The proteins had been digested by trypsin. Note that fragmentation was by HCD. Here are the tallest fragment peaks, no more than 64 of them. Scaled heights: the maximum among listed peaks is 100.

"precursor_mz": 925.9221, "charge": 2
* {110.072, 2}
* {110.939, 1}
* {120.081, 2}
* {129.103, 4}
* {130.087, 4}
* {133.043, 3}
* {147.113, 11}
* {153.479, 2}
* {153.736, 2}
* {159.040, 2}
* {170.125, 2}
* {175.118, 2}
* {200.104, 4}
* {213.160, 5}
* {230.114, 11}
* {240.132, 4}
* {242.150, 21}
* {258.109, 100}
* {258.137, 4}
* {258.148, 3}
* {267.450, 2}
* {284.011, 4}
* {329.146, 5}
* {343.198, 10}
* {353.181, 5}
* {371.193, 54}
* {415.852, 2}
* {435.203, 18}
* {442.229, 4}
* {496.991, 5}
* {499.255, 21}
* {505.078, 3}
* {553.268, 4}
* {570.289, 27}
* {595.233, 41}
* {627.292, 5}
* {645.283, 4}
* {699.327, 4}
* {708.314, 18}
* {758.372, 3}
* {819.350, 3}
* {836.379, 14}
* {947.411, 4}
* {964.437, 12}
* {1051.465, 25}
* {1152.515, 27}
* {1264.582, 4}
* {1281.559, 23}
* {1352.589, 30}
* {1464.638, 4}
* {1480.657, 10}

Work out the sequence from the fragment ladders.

The precursor at m/z 925.9221 with charge 2+ has a neutral mass of 1849.830 Da.

y series, reading in from the C-terminus, initial value water plus a proton (19.018):
y1 147.113: +128.095 = K
y3 435.203: +288.090 = possibly C(+57.02) + Q
y4 595.233: +160.030 = C(+57.02)
y5 708.314: +113.081 = L/I
y6 836.379: +128.065 = Q
y7 964.437: +128.058 = Q
y8 1051.465: +87.028 = S
y9 1152.515: +101.050 = T
y10 1281.559: +129.044 = E
y11 1352.589: +71.030 = A
y12 1480.657: +128.068 = Q
What remains between the final y ion and the whole peptide (MH+)? 370.18 = a stretch that the mass alone does not identify

The b ladder begins at 1.007 (a proton) and is read from the N-terminus:
b1 159.040: +158.033 = D with the terminal +43.01
b2 258.109: +99.069 = V
b3 371.193: +113.084 = L/I
b4 499.255: +128.062 = Q
b5 570.289: +71.034 = A
b6 699.327: +129.038 = E

From these steps alone: [+43.0058]-DVLQAETSQQLC[+57.0215]{288.090}K. L is written for L/I.

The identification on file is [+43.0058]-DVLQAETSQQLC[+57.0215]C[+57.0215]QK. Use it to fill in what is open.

Gap 288.090 -> C[+57.0215]Q (288.089)
Its calculated mass is 1849.830 Da, and the precursor gives 1849.830.

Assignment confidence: 0.99
Labelled peaks:
m/z 129.10: y1-H2O
m/z 130.09: y1-NH3
m/z 133.04: imm. C(cam)
m/z 147.11: y1
m/z 159.04: b1
m/z 200.10: QA internal
m/z 213.16: VL internal
m/z 230.11: a2
m/z 242.15: LQ internal
m/z 258.11: b2
m/z 258.15: y2-NH3
m/z 329.15: QAE internal
m/z 343.20: a3
m/z 353.18: b3-H2O
m/z 371.19: b3
m/z 435.20: y3
m/z 442.23: LQAE internal
m/z 499.26: b4
m/z 553.27: b5-NH3
m/z 570.29: b5
m/z 595.23: y4
m/z 699.33: b6
m/z 708.31: y5
m/z 819.35: y6-NH3
m/z 836.38: y6
m/z 947.41: y7-NH3
m/z 964.44: y7
m/z 1051.47: y8
m/z 1152.52: y9
m/z 1281.56: y10
m/z 1352.59: y11
m/z 1480.66: y12